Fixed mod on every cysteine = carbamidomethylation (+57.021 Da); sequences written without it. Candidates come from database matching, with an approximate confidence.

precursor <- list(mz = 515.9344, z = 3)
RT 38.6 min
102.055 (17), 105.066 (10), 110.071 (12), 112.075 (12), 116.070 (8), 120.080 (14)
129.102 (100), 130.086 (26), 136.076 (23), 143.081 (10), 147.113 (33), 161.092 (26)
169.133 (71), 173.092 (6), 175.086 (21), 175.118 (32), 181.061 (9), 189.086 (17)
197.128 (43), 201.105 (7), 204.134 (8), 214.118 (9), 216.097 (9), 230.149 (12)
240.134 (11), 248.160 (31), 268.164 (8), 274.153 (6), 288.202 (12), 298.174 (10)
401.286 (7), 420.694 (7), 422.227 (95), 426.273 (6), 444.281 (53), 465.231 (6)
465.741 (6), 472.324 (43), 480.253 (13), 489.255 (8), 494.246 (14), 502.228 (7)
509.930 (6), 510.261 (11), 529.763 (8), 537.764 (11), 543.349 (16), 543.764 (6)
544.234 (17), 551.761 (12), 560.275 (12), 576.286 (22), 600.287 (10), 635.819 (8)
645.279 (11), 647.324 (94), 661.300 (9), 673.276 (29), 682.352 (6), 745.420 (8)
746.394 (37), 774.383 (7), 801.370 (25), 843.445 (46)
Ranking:
1. REEEEKW[+15.9949]VPVTK: fairly confident
Chemical formula: C68H108N18O23; Calculated mass: 1544.7835 Da; Precursor mass error: -1.4 ppm; Matched intensity: 35%; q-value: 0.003; Observed mass: 1544.781 Da; Stretches of unproven order: R1-E4
Fragment matches:
102.055,imm E
116.070,y(2)-17^2+
129.102,y(1)-18
130.086,y(1)-17
147.113,y(1)
230.149,y(2)-18
248.160,y(2)
298.174,internal PVT
426.273,y(4)-18
444.281,y(4)
502.228,b(7)^2+
509.930,precursor-18^3+
510.261,precursor-17^3+
543.349,y(5)
544.234,b(4)
551.761,b(8)^2+
600.287,b(9)^2+
645.279,a(5)
673.276,b(5)
745.420,y(6)
801.370,b(6)

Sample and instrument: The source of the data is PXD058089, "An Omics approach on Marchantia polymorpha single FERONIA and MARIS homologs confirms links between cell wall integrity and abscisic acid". Species: Marchantia polymorpha. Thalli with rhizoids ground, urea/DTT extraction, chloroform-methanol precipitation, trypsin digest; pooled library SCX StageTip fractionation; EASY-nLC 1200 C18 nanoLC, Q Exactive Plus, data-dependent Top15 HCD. Conditions of this sample: run type: fraction series; material: thallus with rhizoids; pooled conditions: Tak-1, Tak-2, Mpfer-1, Mpmri-1; extract: strong cation exchange fractionation; fraction: SCX fraction 8. Peptides were produced with trypsin as the protease. Spectra were recorded on Q Exactive Plus using HCD fragmentation.